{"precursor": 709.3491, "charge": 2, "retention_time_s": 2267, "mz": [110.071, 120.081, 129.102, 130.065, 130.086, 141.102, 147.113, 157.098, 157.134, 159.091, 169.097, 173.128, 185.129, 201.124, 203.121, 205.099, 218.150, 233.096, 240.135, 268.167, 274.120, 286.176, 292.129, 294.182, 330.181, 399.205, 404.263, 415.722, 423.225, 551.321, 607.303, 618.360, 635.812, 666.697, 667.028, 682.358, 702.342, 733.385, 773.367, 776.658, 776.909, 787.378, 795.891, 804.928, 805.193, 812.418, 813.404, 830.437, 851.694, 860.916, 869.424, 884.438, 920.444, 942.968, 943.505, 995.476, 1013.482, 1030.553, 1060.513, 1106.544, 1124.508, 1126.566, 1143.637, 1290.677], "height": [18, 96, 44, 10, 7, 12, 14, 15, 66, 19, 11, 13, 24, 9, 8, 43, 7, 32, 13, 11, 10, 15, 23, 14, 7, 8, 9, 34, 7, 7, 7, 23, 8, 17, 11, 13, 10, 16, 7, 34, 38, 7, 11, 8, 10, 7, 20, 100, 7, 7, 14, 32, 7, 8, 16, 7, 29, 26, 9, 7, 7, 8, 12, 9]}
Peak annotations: y1 +K at 147.113; y2 +F at 294.182; y3 +E at 423.225; y4 +K at 551.321; y5 +M at 682.358; y6 +M at 813.404; y7 +A at 884.438; y8 +E at 1013.482; y9 +L at 1126.566; y10^2+ +S at 607.303; y11^2+ +G at 635.812; b2 +FG at 205.099; b3 +S at 292.129; b9 at 995.476; b10 +E at 1124.508; y1-H2O at 129.102; y1-NH3 at 130.086; b3-H2O at 274.120; imm F at 120.081
Plausible peptides:
- FGSLEAMMKEFK - near certain
Modifications: none
Elemental formula: C64H100N14O18S2
Calculated mass: 1416.6781 Da
Mass error: +3.9 ppm
Matched intensity: 34%
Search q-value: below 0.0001
From protein: Superoxide dismutase (Amuc_1592, B2ULM5)
Taxon: Akkermansia muciniphila
Precursor neutral mass: 1416.684 Da
Stretches of unproven order: none

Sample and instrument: Sample: Akkermansia muciniphila ATCC BAA-835. Protease: trypsin. MS2 spectra: HCD, acquired on Orbitrap Exploris 480.